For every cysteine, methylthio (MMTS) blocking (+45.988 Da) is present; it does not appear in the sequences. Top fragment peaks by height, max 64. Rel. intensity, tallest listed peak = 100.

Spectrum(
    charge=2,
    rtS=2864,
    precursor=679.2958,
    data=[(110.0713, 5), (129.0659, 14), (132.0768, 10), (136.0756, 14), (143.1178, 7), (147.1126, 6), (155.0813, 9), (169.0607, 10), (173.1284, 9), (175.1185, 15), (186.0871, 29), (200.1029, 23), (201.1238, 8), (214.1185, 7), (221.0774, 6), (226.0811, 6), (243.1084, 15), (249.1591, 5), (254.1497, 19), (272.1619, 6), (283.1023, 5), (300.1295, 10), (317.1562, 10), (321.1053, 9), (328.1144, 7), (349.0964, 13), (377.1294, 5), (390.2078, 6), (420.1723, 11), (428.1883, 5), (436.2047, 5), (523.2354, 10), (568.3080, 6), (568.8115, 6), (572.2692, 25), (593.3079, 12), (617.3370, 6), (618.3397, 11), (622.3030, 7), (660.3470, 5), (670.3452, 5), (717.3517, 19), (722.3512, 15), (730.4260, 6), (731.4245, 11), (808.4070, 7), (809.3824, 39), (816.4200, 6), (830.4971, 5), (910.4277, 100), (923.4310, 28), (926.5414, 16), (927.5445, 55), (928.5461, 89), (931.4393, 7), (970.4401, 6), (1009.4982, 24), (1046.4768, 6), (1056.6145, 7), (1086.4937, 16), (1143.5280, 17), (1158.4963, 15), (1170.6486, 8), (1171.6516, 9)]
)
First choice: AGACVTSESTVMR
Confidence in the match: 90%
Modifications: only the fixed ones
Molecular formula: C52H92N16O20S3
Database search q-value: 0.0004
Precursor neutral mass: 1356.577 Da
Peak identities: 129.0659 is b2 | 175.1185 is y1 | 200.1029 is b3 | 321.1053 is a4 | 349.0964 is b4 | 377.1294 is int. GACV | 593.3079 is y5 | 722.3512 is y6 | 809.3824 is y7 | 910.4277 is y8 | 1009.4982 is y9 | 1158.4963 is y10

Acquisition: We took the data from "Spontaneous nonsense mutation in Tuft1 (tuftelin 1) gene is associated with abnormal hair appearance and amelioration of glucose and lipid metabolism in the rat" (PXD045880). The sample was obtained from Rattus norvegicus. Sample details: strain: BXH6 recombinant inbred; material: liver; genotype: Tuft1 nonsense mutant. Digestion protease: trypsin. For these measurements the instrument was Orbitrap Exploris 480 and fragmentation was done by HCD.